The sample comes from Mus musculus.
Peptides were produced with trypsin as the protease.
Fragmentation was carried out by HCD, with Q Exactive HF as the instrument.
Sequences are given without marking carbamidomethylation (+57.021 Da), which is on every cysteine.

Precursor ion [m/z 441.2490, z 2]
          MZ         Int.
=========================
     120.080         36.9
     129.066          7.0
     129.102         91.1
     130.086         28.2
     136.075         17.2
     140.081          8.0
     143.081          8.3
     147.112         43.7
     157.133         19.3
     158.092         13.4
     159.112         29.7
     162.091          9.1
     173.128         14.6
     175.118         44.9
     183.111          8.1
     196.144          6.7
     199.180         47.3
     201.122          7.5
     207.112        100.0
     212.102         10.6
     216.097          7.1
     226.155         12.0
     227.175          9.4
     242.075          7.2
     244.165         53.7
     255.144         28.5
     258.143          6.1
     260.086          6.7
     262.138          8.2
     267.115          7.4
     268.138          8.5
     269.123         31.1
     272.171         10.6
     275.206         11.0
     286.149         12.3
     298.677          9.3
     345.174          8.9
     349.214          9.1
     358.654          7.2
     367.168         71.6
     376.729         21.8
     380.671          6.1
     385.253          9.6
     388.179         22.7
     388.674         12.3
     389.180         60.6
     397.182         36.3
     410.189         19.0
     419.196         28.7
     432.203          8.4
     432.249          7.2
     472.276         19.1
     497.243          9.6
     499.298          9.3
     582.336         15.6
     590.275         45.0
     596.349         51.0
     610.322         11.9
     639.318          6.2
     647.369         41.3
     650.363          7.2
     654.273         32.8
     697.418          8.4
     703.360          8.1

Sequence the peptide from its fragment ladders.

In neutral form, the 2+ precursor at m/z 441.2490 has a mass of 880.483 Da.

y ions: C-terminus first, starting mass water plus a proton (19.018):
y1 175.118: +156.100 = R
y2 272.171: +97.053 = P
y3 385.253: +113.082 = L/I
y4 499.298: +114.045 = N
y5 596.349: +97.051 = P
Delta mass, final y ion to intact peptide (MH+): 285.14 = possibly E + R, or V + W

We read the b series from the N-terminus, starting from a proton (1.007):
b2 286.149: +285.142 = possibly E + R, or V + W
b4 497.243: +211.094 = possibly N + P
b5 610.322: +113.079 = L/I
From the final b ion to the full peptide (MH+, water subtracted): 253.16 = possibly P + R

From these steps alone: <285.142>PNLPR. L stands for leucine or isoleucine, which have the same mass.

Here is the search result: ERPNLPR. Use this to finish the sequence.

285.142 = ER (calculated 285.144)
Calculated mass 880.488 Da; observed 880.483 Da.

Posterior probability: 99%
Peak labels: 158.092 = y1-NH3, 175.118 = y1, 255.144 = y2-NH3, 268.138 = b2-H2O, 269.123 = b2-NH3, 272.171 = y2, 286.149 = b2, 298.677 = y5++, 376.729 = y6++, 385.253 = y3, 432.249 = prec-H2O++, 497.243 = b4, 499.298 = y4, 582.336 = a5, 596.349 = y5, 610.322 = b5